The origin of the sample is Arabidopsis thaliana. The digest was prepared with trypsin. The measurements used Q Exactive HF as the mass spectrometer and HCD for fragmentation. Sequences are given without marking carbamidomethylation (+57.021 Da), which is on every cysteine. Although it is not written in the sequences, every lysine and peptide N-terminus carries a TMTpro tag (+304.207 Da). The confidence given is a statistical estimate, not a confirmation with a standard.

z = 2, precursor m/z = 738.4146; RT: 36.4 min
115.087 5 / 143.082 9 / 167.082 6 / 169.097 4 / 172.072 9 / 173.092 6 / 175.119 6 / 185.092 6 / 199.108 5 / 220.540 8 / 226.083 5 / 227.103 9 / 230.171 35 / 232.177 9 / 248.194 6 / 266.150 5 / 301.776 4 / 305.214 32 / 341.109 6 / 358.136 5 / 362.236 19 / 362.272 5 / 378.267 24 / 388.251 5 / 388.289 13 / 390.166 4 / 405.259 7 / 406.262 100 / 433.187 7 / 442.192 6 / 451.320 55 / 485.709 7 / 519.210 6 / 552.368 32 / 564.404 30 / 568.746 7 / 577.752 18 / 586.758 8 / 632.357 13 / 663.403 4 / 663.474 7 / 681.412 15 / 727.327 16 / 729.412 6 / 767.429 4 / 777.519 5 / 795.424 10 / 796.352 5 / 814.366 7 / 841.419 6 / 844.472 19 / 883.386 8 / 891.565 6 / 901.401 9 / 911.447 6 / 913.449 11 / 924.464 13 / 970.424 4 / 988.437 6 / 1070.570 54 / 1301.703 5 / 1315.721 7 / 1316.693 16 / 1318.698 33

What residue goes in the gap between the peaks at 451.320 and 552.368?
Gap 101.048: threonine (T), residue mass 101.048.

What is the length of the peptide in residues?
Its length is 7 residues.

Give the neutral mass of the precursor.
Computed: 1474.815 Da. Method: (m/z − 1.00728) × 2.

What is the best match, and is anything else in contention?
{"TPEYETK": 0.98}

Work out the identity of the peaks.
199.108: PE-CO internal, 227.103: PE internal, 305.214: whole tag, 378.267: a1, 390.166: PEY internal, 406.262: b1, 451.320: y1, 519.210: PEYE internal, 552.368: y2, 632.357: b3, 663.403: y3-H2O, 681.412: y3, 729.412: prec-H2O++, 767.429: a4, 795.424: b4, 844.472: y4, 924.464: b5, 1070.570: y6